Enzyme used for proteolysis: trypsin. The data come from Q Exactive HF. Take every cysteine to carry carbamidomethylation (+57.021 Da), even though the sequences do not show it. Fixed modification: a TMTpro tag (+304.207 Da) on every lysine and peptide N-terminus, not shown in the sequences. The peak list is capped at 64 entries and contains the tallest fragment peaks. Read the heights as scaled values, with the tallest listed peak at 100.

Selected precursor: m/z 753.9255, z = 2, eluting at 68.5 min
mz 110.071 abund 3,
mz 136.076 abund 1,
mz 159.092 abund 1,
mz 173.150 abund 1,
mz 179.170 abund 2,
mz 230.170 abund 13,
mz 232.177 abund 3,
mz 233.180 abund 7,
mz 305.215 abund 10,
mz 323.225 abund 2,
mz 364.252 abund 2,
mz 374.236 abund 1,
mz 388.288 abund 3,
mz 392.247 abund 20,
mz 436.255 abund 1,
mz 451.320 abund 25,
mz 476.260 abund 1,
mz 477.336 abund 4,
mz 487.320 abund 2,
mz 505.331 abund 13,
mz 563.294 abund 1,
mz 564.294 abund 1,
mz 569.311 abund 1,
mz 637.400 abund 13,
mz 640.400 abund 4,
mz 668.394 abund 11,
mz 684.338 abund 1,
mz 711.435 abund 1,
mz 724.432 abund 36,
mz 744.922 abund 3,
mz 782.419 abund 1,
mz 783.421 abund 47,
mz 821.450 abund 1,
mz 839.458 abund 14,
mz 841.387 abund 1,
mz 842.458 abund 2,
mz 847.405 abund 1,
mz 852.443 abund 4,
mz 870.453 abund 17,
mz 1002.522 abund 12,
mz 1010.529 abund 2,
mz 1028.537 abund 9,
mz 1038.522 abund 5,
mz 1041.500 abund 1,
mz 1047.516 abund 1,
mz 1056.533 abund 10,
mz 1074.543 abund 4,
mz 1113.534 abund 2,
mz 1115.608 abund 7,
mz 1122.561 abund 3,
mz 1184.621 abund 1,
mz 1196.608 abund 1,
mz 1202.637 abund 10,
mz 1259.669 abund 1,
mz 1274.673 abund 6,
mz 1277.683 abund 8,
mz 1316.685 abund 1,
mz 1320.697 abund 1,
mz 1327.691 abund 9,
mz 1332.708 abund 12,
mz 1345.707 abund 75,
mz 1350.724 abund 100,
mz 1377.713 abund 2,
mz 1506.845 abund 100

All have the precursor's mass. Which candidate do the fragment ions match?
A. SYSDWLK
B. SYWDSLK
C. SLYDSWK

Answer: C (SLYDSWK). The matched b and y ions number 4 for A, 4 for B and 12 for C.

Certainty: 99%
Peaks accounted for: y1 451.32; y2 637.40; y3 724.43; y4 839.46; y5 1002.52; y6 1115.61; b1 392.25; b2 505.33; b3 668.39; b4 783.42; b5 870.45; b6 1056.53; y4-H2O 821.45; b2-H2O 487.32; b5-H2O 852.44; b6-H2O 1038.52; a1 364.25; a2 477.34; a3 640.40; a5 842.46; a6 1028.54; precursor-H2O++ 744.92; precursor 1506.85; imm Y 136.08; imm W 159.09; intact tag 305.22